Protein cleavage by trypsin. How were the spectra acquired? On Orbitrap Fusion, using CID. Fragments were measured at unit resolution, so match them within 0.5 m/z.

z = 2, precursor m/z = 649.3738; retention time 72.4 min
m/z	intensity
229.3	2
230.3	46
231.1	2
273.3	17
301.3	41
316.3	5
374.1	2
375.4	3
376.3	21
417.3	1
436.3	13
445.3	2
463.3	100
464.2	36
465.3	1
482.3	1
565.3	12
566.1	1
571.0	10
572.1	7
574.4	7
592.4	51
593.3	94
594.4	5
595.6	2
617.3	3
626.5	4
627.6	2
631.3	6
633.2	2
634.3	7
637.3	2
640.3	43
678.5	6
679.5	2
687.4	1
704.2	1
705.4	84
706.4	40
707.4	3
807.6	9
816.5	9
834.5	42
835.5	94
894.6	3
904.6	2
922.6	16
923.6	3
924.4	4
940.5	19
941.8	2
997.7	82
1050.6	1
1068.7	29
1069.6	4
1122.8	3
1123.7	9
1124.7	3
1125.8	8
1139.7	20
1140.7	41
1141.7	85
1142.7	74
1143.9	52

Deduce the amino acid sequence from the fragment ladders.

Precursor at m/z 649.3738 and 2+, hence neutral mass 1296.733 Da.

Series: y; read from: C-terminus; start: water plus a proton (19.018):
y1 376.3: +357.3 = K(+229.16)
y2 463.3: +87.0 = S
y3 592.4: +129.1 = E
y4 705.4: +113.0 = L/I
y5 834.5: +129.1 = E
y6 997.7: +163.2 = Y
Remainder from the last y ion to MH+: 300.0 = A with the terminal +229.16

The b series is read from the N-terminus and starts from a proton (1.007):
b1 301.3: +300.3 = A with the terminal +229.16
b3 593.3: +292.0 = possibly E + Y (order not shown)
b5 835.5: +242.2 = possibly E + L/I, or N + Q (order not shown)
b6 922.6: +87.1 = S
Gap from the last b ion to MH+ - H2O: 357.1 = K(+229.16)

Match: [TMT6plex]-AYELESK[TMT6plex], calculated mass 1296.733 Da. Caveat: nothing in these steps tells L from I.

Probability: 0.99
Ion assignments: 273.3 a1; 301.3 b1; 376.3 y1; 436.3 a2; 445.3 y2-H2O; 463.3 y2; 565.3 a3; 574.4 y3-H2O; 592.4 y3; 593.3 b3; 594.4 b3 iso1; 640.3 precursor-H2O++; 678.5 a4; 705.4 y4; 816.5 y5-H2O; 834.5 y5; 835.5 b5; 904.6 b6-H2O; 922.6 b6; 923.6 b6 iso1; 997.7 y6